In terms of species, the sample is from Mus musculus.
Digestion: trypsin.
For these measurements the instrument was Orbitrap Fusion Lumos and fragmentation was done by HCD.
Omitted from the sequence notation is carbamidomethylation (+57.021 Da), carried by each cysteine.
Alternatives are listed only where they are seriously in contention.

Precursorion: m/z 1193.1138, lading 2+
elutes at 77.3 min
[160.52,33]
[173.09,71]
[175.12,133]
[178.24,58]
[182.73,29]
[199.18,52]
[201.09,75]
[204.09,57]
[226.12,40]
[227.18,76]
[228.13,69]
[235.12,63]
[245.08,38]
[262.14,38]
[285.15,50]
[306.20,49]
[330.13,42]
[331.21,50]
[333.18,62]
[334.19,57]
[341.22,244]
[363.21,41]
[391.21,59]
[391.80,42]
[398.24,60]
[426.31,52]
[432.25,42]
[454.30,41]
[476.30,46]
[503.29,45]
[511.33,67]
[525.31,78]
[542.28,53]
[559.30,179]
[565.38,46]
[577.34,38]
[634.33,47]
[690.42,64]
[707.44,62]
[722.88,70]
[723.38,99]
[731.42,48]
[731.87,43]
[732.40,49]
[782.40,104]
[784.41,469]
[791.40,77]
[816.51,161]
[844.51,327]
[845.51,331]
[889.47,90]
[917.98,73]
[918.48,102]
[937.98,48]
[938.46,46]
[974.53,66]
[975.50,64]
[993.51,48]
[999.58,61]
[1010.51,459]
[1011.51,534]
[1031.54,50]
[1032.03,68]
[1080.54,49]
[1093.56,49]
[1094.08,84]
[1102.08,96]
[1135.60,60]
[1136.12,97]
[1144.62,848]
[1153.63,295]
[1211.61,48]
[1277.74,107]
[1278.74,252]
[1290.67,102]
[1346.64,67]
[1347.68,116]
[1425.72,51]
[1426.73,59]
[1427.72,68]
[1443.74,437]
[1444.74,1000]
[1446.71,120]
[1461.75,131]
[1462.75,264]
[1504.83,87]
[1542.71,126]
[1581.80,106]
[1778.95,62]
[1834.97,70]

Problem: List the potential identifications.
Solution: IINLGPVHPGPLS[Phospho]PEPQPMGVR - confident

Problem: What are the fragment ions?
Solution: {"y1": 175.12, "a2": 199.18, "b2": 227.18, "y3": 331.21, "int. PVH": 334.19, "b3": 341.22, "int. GPVH": 391.21, "int. INLG": 398.24, "a4": 426.31, "b4": 454.30, "b5": 511.33, "y5-NH3": 542.28, "y5": 559.30, "b7-NH3": 690.42, "b7": 707.44, "y7": 784.41, "a8": 816.51, "b8": 844.51, "b8 isotope": 845.51, "y9": 1010.51, "y9 isotope": 1011.51, "b13-H3PO4": 1277.74, "y14-H3PO4": 1443.74}

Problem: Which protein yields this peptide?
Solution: Type 1 phosphatidylinositol 4,5-bisphosphate 4-phosphatase (Pip4p1, Q3TWL2), residues 157 to 178.

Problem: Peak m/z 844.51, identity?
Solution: m/z 844.51 is labelled b8, which refers to the first 8 residues (IINLGPVH), charge 1+.